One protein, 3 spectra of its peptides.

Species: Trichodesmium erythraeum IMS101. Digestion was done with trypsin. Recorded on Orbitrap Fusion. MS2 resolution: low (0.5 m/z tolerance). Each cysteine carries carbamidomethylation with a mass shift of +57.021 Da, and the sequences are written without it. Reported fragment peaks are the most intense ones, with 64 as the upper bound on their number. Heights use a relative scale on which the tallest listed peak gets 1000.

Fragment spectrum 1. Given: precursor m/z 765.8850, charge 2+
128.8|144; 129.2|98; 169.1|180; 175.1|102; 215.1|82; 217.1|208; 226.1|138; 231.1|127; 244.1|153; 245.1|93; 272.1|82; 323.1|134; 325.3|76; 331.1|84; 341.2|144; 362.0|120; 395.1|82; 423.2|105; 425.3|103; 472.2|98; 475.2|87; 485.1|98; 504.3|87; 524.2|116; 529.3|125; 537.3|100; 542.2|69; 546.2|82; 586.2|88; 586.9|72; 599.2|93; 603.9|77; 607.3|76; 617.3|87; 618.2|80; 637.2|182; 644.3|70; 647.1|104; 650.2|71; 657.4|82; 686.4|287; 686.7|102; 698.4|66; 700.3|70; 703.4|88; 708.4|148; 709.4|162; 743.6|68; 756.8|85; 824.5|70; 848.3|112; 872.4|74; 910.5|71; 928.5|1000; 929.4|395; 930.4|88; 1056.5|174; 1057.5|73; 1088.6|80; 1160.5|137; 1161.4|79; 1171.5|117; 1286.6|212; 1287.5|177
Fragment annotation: 175.1 [y1 +R], 423.2 [y3 +FT], 524.2 [y4 +T], 637.2 [y5 +L], 708.4 [y6 +A], 928.5 [y8 +YG], 1056.5 [y9 +K], 1171.5 [y10 +D], 1286.6 [y11 +D], 644.3 [y11²⁺], 709.4 [y12²⁺ +M], 475.2 [b4], 504.3 [b9²⁺], 910.5 [y8-H2O], 700.3 [y12-H2O²⁺], 586.2 [b5-NH3], 217.1 [a2], 756.8 [prec-H2O²⁺], 929.4 [y8 M+1], 1057.5 [y9 M+1], 1287.5 [y11 M+1]
Suggested sequence: IMDDKYGALTFTR (very strong, 99%)

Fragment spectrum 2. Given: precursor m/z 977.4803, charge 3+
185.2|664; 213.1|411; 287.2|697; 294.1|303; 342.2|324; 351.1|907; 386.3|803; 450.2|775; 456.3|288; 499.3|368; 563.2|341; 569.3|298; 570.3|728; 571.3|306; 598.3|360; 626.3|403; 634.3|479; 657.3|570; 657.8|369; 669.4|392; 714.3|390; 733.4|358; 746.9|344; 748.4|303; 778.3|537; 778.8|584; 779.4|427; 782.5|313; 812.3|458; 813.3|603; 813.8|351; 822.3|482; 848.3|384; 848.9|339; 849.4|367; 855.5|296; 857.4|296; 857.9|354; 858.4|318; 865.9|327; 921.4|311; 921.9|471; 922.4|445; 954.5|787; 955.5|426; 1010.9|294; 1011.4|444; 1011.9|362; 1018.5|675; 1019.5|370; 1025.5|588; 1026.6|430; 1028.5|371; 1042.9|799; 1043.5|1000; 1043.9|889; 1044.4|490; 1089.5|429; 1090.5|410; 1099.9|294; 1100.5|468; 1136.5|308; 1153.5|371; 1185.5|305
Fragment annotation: 294.1 [y2 +M[Oxidation]K], 351.1 [y3 +G], 450.2 [y4 +V], 563.2 [y5 +I], 634.3 [y6 +A], 733.4 [y7 +V], 1018.5 [y10 +GDI], 1089.5 [y11 +A], 1153.5 [y22²⁺], 213.1 [b2 +LV], 342.2 [b3 +E], 626.3 [b5 +M[Oxidation]H], 812.3 [b7 +AD], 778.8 [b13²⁺], 822.3 [b14²⁺ +S], 857.9 [b15²⁺ +A], 921.9 [b16²⁺ +Q], 1043.5 [b19²⁺ +AGD], 1099.9 [b20²⁺ +I], 185.2 [a2], 657.3 [b11²⁺ or b18³⁺], 1019.5 [y10 M+1]
Suggested sequence: LVEM[Oxidation]HADSREEIESAQAGDIVAIVGM[Oxidation]K (very strong, 99%)

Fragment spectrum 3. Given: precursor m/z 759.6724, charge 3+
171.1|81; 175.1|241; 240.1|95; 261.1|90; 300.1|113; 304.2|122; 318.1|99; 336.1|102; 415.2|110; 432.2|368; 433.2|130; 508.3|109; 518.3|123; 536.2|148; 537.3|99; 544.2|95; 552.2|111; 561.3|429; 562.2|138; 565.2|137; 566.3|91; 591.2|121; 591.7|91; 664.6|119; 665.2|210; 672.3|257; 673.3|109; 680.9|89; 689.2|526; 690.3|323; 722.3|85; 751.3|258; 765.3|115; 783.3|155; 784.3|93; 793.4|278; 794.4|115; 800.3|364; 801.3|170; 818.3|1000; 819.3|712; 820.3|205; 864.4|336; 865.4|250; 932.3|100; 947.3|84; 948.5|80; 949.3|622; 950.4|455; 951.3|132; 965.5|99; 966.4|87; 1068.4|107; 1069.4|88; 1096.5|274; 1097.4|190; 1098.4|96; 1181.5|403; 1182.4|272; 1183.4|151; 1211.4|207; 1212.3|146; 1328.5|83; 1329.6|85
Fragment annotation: 175.1 [y1 +R], 304.2 [y2 +E], 432.2 [y3 +Q], 561.3 [y4 +E], 689.2 [y5 +Q], 818.3 [y6 +E], 949.3 [y7 +M], 1096.5 [y8 +F], 1211.4 [y9 +D], 171.1 [b2 +IG], 300.1 [b3 +E], 536.2 [b5 +VH], 665.2 [b6 +E], 722.3 [b7 +G], 793.4 [b8 +A], 864.4 [b9 +A], 965.5 [b10 +T], 1181.5 [b12 +TD], 591.2 [b12²⁺], 1328.5 [b13 +F], 415.2 [y3-NH3], 544.2 [y4-NH3], 672.3 [y5-NH3], 800.3 [y6-H2O], 932.3 [y7-NH3], 518.3 [b5-H2O], 433.2 [y3 M+1], 562.2 [y4 M+1], 673.3 [y5-NH3 M+1], 794.4 [b8 M+1], 950.4 [y7 M+1], 1097.4 [y8 M+1], 1182.4 [b12 M+1], 1212.3 [y9 M+1], 1329.6 [b13 M+1]
Suggested sequence: IGEVHEGAATTDFMEQEQER (very strong, 99%)

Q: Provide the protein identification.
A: Elongation factor G 2 (fusA2, Q10W80).

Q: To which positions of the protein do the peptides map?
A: IGEVHEGAATTDFMEQEQER (38-57), IMDDKYGALTFTR (315-327), LVEMHADSREEIESAQAGDIVAIVGMK (353-379).

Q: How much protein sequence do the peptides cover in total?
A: Coverage 9% (60/697 residues).